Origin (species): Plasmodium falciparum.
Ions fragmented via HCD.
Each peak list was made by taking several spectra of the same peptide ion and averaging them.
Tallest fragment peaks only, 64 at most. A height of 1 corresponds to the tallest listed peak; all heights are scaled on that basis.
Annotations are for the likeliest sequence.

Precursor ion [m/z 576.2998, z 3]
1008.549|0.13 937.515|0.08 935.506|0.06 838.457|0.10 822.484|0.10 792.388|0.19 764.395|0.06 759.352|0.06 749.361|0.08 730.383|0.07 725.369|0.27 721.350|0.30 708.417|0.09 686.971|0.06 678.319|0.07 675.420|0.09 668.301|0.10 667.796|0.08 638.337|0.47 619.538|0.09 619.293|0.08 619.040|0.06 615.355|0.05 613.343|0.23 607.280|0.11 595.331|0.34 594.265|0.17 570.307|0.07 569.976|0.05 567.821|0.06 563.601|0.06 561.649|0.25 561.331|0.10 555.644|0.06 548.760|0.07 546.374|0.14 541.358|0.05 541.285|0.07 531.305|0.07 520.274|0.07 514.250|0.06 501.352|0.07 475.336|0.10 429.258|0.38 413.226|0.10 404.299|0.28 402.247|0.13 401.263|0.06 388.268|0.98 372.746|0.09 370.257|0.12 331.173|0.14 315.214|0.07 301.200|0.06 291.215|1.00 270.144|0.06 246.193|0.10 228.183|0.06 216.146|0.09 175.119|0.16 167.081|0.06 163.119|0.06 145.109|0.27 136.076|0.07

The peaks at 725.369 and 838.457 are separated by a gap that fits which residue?
Gap 113.088: leucine or isoleucine (L/I), residue mass 113.084.

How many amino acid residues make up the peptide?
The peptide is 15 residues long.

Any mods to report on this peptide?
Yes. Modification(s): an iTRAQ 4-plex tag on the N-terminus.

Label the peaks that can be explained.
145.109	whole tag
175.119	y1
413.226	y3
520.274	b3
541.285	y4
638.337	y5
721.350	b6
725.369	y6
764.395	a7
792.388	b7
838.457	y7
935.506	y8

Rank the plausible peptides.
(itraq4)-MMLSGGAPLSPQTHR (secure, 99%)

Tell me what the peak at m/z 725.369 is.
m/z 725.369, ion y6, the last 6 residues (SPQTHR), charge 1+.